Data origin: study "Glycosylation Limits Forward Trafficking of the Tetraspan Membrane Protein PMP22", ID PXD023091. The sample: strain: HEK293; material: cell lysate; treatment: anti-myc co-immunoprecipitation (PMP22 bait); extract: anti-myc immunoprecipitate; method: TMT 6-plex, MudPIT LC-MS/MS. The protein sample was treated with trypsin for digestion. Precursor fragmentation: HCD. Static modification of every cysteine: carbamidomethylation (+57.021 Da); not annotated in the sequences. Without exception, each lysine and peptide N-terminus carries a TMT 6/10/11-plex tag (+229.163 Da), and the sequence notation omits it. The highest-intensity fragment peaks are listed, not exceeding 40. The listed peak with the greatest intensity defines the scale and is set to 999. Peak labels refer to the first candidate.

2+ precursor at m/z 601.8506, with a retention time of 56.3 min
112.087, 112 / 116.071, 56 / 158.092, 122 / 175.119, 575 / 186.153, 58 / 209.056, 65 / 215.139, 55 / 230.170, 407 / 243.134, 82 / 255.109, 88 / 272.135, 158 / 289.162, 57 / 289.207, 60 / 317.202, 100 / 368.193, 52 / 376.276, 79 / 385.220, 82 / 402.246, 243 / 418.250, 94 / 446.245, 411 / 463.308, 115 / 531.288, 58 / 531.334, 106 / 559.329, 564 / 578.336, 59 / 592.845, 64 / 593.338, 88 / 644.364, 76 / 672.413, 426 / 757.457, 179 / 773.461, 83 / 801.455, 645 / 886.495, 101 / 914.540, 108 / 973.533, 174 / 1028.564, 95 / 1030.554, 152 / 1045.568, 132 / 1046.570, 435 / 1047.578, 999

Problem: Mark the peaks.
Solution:
immonium R-NH3: 112.087
y1-NH3: 158.092
y1: 175.119
internal EI-CO: 215.139
intact tag: 230.170
internal EI: 243.134
y2-NH3: 272.135
y2: 289.162
a1: 289.207
b1: 317.202
y3-NH3: 385.220
y3: 402.246
a2: 418.250
b2: 446.245
y4: 531.288
a3: 531.334
b3: 559.329
p-H2O(2+): 592.845
p-NH3(2+): 593.338
b4: 672.413
y6: 757.457
a5: 773.461
b5: 801.455
y7: 886.495
b6: 914.540

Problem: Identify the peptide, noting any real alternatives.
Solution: SEIIELNR (99%)